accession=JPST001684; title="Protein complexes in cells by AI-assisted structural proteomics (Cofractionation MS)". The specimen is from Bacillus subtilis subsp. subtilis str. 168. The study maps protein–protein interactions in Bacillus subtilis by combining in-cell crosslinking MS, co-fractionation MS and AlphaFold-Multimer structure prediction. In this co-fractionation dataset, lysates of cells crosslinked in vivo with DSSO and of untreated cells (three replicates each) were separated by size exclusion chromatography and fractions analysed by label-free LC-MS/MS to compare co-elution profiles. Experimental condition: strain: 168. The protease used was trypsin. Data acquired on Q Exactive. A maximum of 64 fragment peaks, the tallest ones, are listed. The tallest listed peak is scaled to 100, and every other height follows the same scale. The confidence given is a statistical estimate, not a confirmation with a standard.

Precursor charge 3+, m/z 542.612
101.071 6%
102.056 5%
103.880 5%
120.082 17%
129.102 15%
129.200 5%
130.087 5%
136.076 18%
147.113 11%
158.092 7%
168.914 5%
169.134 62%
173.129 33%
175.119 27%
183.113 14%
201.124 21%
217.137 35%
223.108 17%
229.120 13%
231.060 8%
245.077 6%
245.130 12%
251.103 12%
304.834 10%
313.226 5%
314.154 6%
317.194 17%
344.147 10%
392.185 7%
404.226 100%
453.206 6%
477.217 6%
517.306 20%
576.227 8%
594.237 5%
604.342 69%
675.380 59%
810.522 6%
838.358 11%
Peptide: LMSYIDDIASISAAR [firm, 99%]
Modified residues: none
Chemical formula: C70H116N18O24S
Bonds covered: 7 of 14
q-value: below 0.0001
Species: Bacillus subtilis
Neutral mass: 1624.814 Da
Explained peaks: 404.226 -> y4, 604.342 -> y6, 675.380 -> y7, 217.137 -> a2, 173.129 -> int SI-CO, 175.119 -> y1, 201.124 -> int SI, 517.306 -> y5, 136.076 -> immonium Y, 223.108 -> int SY-CO, 317.194 -> y3, 183.113 -> int SI-H2O, 229.120 -> int ID, 245.130 -> b2, 251.103 -> int SY, 344.147 -> int IDD, 231.060 -> int DD, 158.092 -> y1-NH3, 314.154 -> b3-H2O, 477.217 -> b4-H2O